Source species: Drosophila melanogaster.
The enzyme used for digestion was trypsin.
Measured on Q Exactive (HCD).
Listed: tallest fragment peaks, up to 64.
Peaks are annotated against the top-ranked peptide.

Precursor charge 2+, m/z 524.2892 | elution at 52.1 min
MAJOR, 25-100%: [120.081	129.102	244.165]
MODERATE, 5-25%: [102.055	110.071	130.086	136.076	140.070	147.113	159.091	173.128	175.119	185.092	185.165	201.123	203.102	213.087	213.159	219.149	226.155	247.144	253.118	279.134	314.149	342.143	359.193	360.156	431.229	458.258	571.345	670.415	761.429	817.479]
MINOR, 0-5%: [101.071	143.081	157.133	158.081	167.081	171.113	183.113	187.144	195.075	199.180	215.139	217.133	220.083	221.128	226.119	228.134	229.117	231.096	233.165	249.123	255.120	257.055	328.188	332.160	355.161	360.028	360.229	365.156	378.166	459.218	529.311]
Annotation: y1 +K at 147.113 | y2 +P at 244.165 | y3 +D at 359.193 | y4 +V at 458.258 | y5 +L at 571.345 | y6 +V at 670.415 | y7 +F at 817.479 | b2 +ET at 231.096 | b3 +F at 378.166 | y1-H2O at 129.102 | y1-NH3 at 130.086 | y2-H2O at 226.155 | b2-H2O at 213.087 | b3-H2O at 360.156 | b4-H2O at 459.218 | a1 at 102.055 | a2 at 203.102 | int. VL-CO at 185.165 | int. VL at 213.159 | int. FV-CO at 219.149 | int. TF-CO at 221.128 | int. FV at 247.144 | int. TF at 249.123 | int. LVD at 328.188 | int. FVL at 360.229 | imm F at 120.081
Best candidate: ETFVLVDPK, probability 99%
Formula: C49H78N10O15 | Calculated monoisotopic mass: 1046.5648 Da | Mass error: -0.9 ppm | Matched intensity: 65%